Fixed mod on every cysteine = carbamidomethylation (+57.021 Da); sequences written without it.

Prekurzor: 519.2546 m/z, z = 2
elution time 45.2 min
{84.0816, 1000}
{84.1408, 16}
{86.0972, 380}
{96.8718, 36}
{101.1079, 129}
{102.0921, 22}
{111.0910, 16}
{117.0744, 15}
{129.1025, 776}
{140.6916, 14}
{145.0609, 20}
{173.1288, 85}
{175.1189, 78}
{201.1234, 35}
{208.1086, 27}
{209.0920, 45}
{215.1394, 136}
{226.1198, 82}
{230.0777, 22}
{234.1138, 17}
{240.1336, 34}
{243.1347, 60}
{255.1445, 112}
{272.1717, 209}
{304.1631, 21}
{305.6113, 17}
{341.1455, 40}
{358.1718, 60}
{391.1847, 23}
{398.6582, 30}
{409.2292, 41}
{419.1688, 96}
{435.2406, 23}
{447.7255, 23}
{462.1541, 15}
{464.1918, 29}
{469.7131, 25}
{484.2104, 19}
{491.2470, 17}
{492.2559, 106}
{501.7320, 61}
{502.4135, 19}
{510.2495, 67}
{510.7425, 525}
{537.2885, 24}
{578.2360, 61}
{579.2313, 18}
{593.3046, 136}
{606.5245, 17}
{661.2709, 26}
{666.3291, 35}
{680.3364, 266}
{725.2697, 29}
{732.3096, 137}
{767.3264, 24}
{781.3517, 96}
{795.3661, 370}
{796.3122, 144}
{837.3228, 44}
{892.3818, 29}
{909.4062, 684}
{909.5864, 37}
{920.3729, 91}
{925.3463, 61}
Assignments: 84.0816: imm. K-NH3, 101.1079: a1, 175.1189: y1, 226.1198: b2-NH3, 230.0777: internal-ND, 255.1445: y2-NH3, 272.1717: y2, 341.1455: b3-NH3, 358.1718: b3, 492.2559: y4, 510.2495: precursor-H2O++, 510.7425: precursor-NH3++, 593.3046: y5, 680.3364: y6, 795.3661: y7, 892.3818: y8-NH3, 909.4062: y8
Peptide: KNDSTGYPR
Assignment confidence: secure
Other contenders: none found
Chemical formula: C43H68N14O16 | Intensity explained: 56% | Backbone bonds with an ion: 7 of 8 | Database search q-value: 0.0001 | Protein match: m7GpppN-mRNA hydrolase (DCP2, P53550) | Order not fixed by the main ion series: G6-Y7

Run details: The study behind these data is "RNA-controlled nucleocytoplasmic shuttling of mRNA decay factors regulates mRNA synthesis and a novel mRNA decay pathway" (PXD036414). The sample originates from Saccharomyces cerevisiae. Sample conditions: treatment: anti-FLAG pull-down (bait Xrn1-FLAG); extract: SDS-PAGE in-gel tryptic digest. Digestion protease: trypsin. Recorded with HCD fragmentation (instrument: Q Exactive).